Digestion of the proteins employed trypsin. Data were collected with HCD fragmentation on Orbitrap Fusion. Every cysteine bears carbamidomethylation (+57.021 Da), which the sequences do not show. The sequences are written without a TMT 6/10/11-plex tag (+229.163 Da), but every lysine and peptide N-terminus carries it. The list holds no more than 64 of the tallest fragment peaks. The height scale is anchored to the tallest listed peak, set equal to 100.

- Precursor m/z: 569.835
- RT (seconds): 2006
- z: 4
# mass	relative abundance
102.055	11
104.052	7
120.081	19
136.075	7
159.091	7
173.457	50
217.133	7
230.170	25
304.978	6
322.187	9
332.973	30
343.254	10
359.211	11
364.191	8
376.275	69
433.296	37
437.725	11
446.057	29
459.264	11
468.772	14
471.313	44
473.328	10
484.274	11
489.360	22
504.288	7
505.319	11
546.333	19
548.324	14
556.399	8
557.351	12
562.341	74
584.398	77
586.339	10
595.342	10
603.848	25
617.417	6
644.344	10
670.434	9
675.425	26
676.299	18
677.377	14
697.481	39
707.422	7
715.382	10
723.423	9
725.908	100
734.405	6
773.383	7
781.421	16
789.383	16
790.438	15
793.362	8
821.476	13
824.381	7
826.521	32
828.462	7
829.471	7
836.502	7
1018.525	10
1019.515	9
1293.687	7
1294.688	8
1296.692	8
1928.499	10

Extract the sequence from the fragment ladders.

Converting the precursor at m/z 569.835 (4+) to neutral mass gives 2275.311 Da.

y-ion series, C-terminus onward, starting at 19.018 (water plus a proton):
y1 376.275: +357.257 = K(+229.16)
y2 433.296: +57.021 = G
y3 548.324: +115.028 = D
y4 734.405: +186.081 = W
Delta (MH+ - last y): 1541.91 = a stretch of undetermined residues

b ions, from the N-terminus, starting at a proton (1.007):
b1 343.254: +342.247 = L/I with the terminal +229.16
b2 471.313: +128.059 = Q
b3 584.398: +113.085 = L/I
b4 697.481: +113.083 = L/I
b5 826.521: +129.040 = E

The complement of y 734.405 lies 716.40 from b 826.521: a stretch of undetermined residues

These steps get as far as LQLLE(716.40 Da)WDGK, leaving the gaps open. Any L could be I.

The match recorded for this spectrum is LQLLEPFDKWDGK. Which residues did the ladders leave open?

The gap of 716.40 is PFDK[TMT6plex], calculated 716.406.
The peptide's calculated mass is 2275.318 Da.

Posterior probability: 99%
Fragment ions:
  725.91 y_8++
  584.40 b_3+
  376.28 y_1+
  471.31 b_2+
  697.48 b_4+
  433.30 y_2+
  826.52 b_5+
  230.17 whole tag
  603.85 y_6++
  546.33 y_5++
  120.08 imm. F
  781.42 y_9-H2O++
  677.38 y_7++
  548.32 y_3+
  484.27 y_8+++
  102.06 imm. E
  1018.53 int PFDKWD
  343.25 b_1+
  556.40 a_3+
  159.09 imm. W
  734.41 y_4+